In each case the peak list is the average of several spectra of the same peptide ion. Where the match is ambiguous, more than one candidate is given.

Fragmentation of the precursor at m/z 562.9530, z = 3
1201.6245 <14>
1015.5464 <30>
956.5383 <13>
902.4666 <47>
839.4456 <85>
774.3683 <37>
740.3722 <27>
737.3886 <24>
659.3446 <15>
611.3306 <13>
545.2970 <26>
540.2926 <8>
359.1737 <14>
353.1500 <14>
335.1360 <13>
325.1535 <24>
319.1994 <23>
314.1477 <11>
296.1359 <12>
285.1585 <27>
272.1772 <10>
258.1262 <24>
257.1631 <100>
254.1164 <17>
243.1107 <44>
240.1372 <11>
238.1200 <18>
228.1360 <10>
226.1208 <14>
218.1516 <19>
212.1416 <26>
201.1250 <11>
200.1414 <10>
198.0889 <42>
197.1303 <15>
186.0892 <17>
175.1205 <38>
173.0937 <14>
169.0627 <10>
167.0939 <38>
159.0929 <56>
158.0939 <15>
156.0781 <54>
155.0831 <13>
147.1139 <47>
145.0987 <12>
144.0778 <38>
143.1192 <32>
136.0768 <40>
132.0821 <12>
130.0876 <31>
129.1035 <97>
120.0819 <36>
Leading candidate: (cam)-ANATAWLKDNPETAK 0.99
Source protein: Protein RecA (recA, P0A7G6) | Protein's organism: Escherichia coli | Order not shown by the fragments: A1-N2, T4-A5, P11-E12
Interpreted peaks:
m/z 129.1035: y1-H2O
m/z 159.0929: imm(W)
m/z 147.1139: y1
m/z 902.4666: y8
m/z 243.1107: b2
m/z 774.3683: y7
m/z 130.0876: y1-NH3
m/z 1015.5464: y9
m/z 545.2970: y5
m/z 319.1994: y3
m/z 218.1516: y2
m/z 659.3446: y6
m/z 359.1737: int(TAW)
m/z 1201.6245: y10
m/z 296.1359: b3-H2O
m/z 314.1477: b3
m/z 201.1250: y2-NH3
m/z 200.1414: y2-H2O

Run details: The analysed material came from Escherichia coli. Acquired with HCD fragmentation.